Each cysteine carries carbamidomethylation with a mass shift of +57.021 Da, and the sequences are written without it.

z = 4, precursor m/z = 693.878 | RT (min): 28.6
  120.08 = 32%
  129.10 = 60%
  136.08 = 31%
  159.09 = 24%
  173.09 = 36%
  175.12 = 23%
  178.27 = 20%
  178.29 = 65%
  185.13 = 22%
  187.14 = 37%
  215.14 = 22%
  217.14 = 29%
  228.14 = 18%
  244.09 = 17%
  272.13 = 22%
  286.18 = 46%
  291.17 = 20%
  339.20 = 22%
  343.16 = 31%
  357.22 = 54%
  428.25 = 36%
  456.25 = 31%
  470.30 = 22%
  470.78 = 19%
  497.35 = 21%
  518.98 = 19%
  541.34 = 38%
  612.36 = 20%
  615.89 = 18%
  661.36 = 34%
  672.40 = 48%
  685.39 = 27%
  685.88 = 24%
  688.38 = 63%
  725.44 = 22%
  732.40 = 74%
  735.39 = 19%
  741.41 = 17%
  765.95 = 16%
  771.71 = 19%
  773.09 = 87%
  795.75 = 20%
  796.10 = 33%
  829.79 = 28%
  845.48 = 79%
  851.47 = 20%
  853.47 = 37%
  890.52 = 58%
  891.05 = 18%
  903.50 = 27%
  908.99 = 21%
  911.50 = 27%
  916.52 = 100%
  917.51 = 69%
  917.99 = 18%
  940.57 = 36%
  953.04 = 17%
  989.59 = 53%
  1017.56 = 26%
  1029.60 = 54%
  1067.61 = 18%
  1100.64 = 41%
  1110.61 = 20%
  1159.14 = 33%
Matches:
1) VGDAIPSVEVFEGEPGKKVNLAELFK (confidence 0.90)
Cleavages seen: 8 of 25
From protein: Peroxiredoxin-5, mitochondrial (Prdx5, P99029)
Location: 54-79
Residues the ladder does not order: V1-D3, S7-V8, F11-E14, P15-K26
Peak assignments:
672.40 → y12^2
903.50 → y16^2
953.04 → y17^2
1017.56 → y18^2
1110.61 → y20^2
1159.14 → y21^2
773.09 → y21^3
272.13 → b3
343.16 → b4
456.25 → b5
916.52 → y8-NH3
129.10 → a2
428.25 → a5
244.09 → int GDA
120.08 → immonium F

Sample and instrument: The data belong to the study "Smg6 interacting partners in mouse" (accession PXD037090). Sampled organism(s): Mus musculus. Conditions of this sample: material: chromatoid body from testis; genotype: Smg6 germ-cell conditional knockout (Ngn3-Cre); extract: DDX4 immunoprecipitation (chromatoid body isolation). Protease: trypsin. The instrument was LTQ Orbitrap Elite, and the fragmentation method was HCD.